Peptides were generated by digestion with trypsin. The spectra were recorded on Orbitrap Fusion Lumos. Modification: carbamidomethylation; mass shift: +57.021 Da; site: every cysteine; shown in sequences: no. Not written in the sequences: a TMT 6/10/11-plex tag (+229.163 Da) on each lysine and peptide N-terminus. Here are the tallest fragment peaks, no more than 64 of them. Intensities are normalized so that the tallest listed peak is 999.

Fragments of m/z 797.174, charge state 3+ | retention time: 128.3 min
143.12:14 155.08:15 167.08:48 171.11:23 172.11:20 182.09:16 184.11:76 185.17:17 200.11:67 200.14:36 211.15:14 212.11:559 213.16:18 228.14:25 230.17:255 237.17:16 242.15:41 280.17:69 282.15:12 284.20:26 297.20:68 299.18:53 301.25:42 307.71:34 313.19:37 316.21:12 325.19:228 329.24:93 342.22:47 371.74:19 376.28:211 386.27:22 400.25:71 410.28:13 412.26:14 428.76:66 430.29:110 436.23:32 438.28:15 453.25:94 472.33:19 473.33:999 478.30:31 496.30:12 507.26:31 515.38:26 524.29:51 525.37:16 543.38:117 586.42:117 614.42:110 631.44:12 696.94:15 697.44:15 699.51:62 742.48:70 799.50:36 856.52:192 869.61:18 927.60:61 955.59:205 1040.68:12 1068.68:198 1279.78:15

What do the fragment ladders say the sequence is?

Precursor at m/z 797.174 and 3+, hence neutral mass 2388.500 Da.

y series, C-terminal residue first, counted from water plus a proton (19.018):
y1 376.28: +357.26 = K(+229.16)
y2 473.33: +97.05 = P
y3 586.42: +113.09 = L/I
y4 699.51: +113.09 = L/I
y6 869.61: +170.10 = a gap, perhaps A + V, or G + L/I
End of the y ladder to MH+: 1519.90 = a gap, not read here

b ladder from the N-terminus, baseline proton = 1.007:
b1 329.24: +328.23 = V with the terminal +229.16
b2 430.29: +101.05 = T
b3 543.38: +113.09 = L/I
b4 614.42: +71.04 = A
b5 742.48: +128.06 = Q
b6 799.50: +57.02 = G
b7 856.52: +57.02 = G
b8 955.59: +99.07 = V
b9 1068.68: +113.09 = L/I
b11 1279.78: +211.10 = a gap, perhaps N + P

b 1279.78 plus y 869.61 differs from the neutral mass plus two protons by 241.12 = a gap, perhaps L/I + Q

These steps get as far as VTLAQGGVL{211.10}{241.12}{170.10}LLPK, leaving the gaps open. Leu and Ile weigh the same, so both are written L.

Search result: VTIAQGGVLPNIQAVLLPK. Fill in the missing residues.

PN accounts for the 211.10 gap (calc. 211.096).
IQ accounts for the 241.12 gap (calc. 241.143).
AV accounts for the 170.10 gap (calc. 170.106).
Total: 2388.487 Da calculated, 2388.500 Da from the precursor.

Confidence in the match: confident, 99%
Labelled peaks: 473.33 [y2], 212.11 [internal-PN], 230.17 [intact tag], 325.19 [internal-LPN], 376.28 [y1], 955.59 [b8], 1068.68 [b9], 856.52 [b7], 543.38 [b3], 586.42 [y3], 430.29 [b2], 614.42 [b4], 453.25 [internal-PNIQ], 329.24 [b1], 184.11 [internal-PN-CO], 742.48 [b5], 200.11 [internal-AQ], 699.51 [y4], 927.60 [a8], 299.18 [internal-QAV], 524.29 [internal-PNIQA], 301.25 [a1], 242.15 [internal-IQ], 313.19 [internal-IAQ], 799.50 [b6], 200.14 [internal-NI-CO], 284.20 [internal-AVL], 515.38 [a3], 228.14 [internal-NI], 171.11 [internal-AV], 172.11 [internal-AQ-CO], 869.61 [y6], 213.16 [internal-VL], 185.17 [internal-VL-CO], 525.37 [b3-H2O], 237.17 [y2++], 1279.78 [b11], 438.28 [internal-LPNI], 412.26 [internal-IQAV], 143.12 [internal-AV-CO], 211.15 [internal-LP], 1040.68 [a9]